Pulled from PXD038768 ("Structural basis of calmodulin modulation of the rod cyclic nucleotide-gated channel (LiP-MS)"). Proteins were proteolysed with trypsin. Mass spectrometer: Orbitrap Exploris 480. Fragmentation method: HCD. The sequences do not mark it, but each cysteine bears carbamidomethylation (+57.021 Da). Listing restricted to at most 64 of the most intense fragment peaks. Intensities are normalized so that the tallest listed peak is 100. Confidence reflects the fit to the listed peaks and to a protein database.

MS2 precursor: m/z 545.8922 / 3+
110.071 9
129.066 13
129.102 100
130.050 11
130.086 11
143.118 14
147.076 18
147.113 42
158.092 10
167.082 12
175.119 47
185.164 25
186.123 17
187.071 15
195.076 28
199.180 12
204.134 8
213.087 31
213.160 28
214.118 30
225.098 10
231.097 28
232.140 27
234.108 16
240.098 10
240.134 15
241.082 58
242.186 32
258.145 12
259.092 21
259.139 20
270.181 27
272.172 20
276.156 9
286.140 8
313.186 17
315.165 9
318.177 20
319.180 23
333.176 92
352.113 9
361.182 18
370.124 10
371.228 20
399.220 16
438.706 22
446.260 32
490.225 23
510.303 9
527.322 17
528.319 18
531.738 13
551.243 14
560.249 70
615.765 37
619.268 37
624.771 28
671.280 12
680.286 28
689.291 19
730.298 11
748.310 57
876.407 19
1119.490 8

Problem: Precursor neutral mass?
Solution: Neutral mass = 3 × (m/z − 1.00728) = 1634.655 Da.

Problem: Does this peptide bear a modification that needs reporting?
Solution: No reportable modification.

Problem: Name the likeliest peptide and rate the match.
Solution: EEEEGGEKEEEEGR
Assignment confidence: 99%

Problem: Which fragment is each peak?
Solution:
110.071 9 n/a
129.066 13 n/a
129.102 100 n/a
130.050 11 n/a
130.086 11 n/a
143.118 14 n/a
147.076 18 n/a
147.113 42 n/a
158.092 10 y1-NH3
167.082 12 n/a
175.119 47 y1
185.164 25 n/a
186.123 17 n/a
187.071 15 EG internal
195.076 28 n/a
199.180 12 n/a
204.134 8 n/a
213.087 31 n/a
213.160 28 n/a
214.118 30 n/a
225.098 10 n/a
231.097 28 a2
232.140 27 y2
234.108 16 n/a
240.098 10 n/a
240.134 15 EK-H2O internal
241.082 58 b2-H2O
242.186 32 n/a
258.145 12 EK internal
259.092 21 b2
259.139 20 n/a
270.181 27 n/a
272.172 20 n/a
276.156 9 n/a
286.140 8 n/a
313.186 17 n/a
315.165 9 GEK internal
318.177 20 n/a
319.180 23 n/a
333.176 92 n/a
352.113 9 n/a
361.182 18 y3
370.124 10 b3-H2O
371.228 20 n/a
399.220 16 n/a
438.706 22 y7(2+)
446.260 32 n/a
490.225 23 y4
510.303 9 n/a
527.322 17 n/a
528.319 18 n/a
531.738 13 y9(2+)
551.243 14 y10-H2O(2+)
560.249 70 y10(2+)
615.765 37 y11-H2O(2+)
619.268 37 y5
624.771 28 y11(2+)
671.280 12 n/a
680.286 28 y12-H2O(2+)
689.291 19 y12(2+)
730.298 11 y6-H2O
748.310 57 y6
876.407 19 y7
1119.490 8 y10